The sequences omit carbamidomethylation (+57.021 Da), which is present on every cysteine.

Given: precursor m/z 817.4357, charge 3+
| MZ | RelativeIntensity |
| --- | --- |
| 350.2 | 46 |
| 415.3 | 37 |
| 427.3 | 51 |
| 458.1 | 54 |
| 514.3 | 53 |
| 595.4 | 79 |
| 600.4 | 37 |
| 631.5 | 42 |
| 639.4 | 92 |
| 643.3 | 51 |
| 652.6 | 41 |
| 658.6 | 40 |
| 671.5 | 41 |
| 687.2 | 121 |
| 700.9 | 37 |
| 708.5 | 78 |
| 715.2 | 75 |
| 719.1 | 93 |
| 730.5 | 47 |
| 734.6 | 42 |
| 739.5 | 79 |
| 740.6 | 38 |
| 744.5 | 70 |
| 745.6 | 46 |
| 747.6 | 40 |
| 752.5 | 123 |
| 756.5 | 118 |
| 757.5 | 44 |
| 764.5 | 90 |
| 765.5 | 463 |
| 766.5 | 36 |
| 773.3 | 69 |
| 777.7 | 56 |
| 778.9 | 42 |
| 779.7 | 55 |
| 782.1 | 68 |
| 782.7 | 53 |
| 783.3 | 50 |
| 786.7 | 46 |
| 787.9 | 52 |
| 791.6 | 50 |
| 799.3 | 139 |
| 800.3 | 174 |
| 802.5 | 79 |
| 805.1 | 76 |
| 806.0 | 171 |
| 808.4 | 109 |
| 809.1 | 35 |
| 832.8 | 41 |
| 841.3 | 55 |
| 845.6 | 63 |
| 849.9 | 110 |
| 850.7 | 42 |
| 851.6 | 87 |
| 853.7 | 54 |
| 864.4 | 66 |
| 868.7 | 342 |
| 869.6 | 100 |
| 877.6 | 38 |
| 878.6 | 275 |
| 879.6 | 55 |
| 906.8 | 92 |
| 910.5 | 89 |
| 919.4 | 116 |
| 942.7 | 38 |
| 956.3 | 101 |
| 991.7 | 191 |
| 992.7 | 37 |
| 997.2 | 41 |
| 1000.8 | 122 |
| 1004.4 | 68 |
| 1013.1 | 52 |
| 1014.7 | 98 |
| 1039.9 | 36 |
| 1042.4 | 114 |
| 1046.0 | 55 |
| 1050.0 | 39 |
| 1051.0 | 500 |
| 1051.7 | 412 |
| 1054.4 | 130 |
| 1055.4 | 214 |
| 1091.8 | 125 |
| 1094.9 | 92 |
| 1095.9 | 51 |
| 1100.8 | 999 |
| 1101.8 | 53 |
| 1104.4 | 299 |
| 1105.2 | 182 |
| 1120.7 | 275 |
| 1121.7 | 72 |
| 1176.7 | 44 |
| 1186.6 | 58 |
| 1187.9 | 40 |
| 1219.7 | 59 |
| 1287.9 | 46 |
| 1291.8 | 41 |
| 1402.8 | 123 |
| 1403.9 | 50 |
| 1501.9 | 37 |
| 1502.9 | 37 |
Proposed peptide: NK[Label:13C(6)15N(2)]VTYTPHVDTGDYVIVINASK[Label:13C(6)15N(2)]
Estimated probability: 99%
Next best: none
Explained intensity: 37%; Bonds covered: 14 of 21; From protein: Large ribosomal subunit protein uL13 (rplM, A6QJ60); Protein's organism: Staphylococcus aureus; Order not shown by the fragments: N1-K2, P7-H8, D10-T11, G12-D13, N19-K22
Labelled peaks: 1100.8 y20++, 1051.0 y19++, 868.7 y16++, 991.7 y18-H2O++, 800.3 b14++, 1091.8 y20-H2O++, 752.5 y7, 1402.8 y13, 1000.8 y18++, 919.4 y17++, 849.9 b15++, 956.3 b17++, 1014.7 y9, 719.1 b13++, 639.4 y6, 906.8 b16++, 851.6 y8, 1186.6 y11, 427.3 y4, 1403.9 y13 isotope, 350.2 b3, 1501.9 y14, 1502.9 y14 isotope

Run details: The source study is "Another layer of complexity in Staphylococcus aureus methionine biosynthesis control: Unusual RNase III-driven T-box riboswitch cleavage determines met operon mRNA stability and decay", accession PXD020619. This sample is of Staphylococcus aureus subsp. aureus str. Newman origin. Digestion was done with trypsin. The spectra were recorded with CID fragmentation. MS2 resolution: low (0.5 m/z tolerance).